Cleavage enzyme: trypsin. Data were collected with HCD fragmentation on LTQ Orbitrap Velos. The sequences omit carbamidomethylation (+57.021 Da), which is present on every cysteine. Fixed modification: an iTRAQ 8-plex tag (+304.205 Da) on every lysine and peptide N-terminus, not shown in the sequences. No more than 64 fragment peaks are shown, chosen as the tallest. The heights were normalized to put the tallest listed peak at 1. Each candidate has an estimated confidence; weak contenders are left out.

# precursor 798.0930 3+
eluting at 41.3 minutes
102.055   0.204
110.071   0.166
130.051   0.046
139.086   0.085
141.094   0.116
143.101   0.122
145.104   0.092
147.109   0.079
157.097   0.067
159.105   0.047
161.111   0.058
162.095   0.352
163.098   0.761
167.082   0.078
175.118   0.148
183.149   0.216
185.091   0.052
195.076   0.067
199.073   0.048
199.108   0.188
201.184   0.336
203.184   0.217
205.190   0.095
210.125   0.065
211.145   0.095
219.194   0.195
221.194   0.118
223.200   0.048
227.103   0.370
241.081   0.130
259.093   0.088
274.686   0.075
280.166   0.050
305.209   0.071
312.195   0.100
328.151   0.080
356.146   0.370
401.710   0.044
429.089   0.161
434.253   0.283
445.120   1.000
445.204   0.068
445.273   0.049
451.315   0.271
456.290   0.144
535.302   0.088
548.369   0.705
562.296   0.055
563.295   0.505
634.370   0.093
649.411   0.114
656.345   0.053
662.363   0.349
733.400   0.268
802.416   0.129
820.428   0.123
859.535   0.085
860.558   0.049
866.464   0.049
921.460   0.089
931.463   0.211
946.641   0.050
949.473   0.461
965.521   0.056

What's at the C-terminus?
It is lysine (K).

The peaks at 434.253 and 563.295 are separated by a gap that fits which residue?
Gap: 129.042 | Match: glutamate (E) | Residue mass: 129.043

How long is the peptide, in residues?
Residues: 17.

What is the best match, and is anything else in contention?
EEVASEPEEAASPITPK
Certainty: 0.99
Other candidates: none close

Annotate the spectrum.
y1 = 451.315, y2 = 548.369, y2++ = 274.686, y3 = 649.411, b1 = 434.253, b2 = 563.295, b3 = 662.363, b4 = 733.400, b5 = 820.428, b6 = 949.473, b5-H2O = 802.416, b6-H2O = 931.463, a2 = 535.302, a3 = 634.370, int. PIT = 312.195, int. EPE = 356.146, immonium E = 102.055, tag ion = 305.209

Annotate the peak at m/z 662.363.
m/z: 662.363 | Ion: b3 | Description: the first 3 residues (EEV), charge 1+

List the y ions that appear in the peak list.
y1, y2 and y3.

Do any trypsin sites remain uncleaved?
No site was missed.

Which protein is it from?
Nucleolar protein 56 (Nop56, F7FCF9, Rattus norvegicus), residues 539 to 555; it is shared, with other genes numbering 1.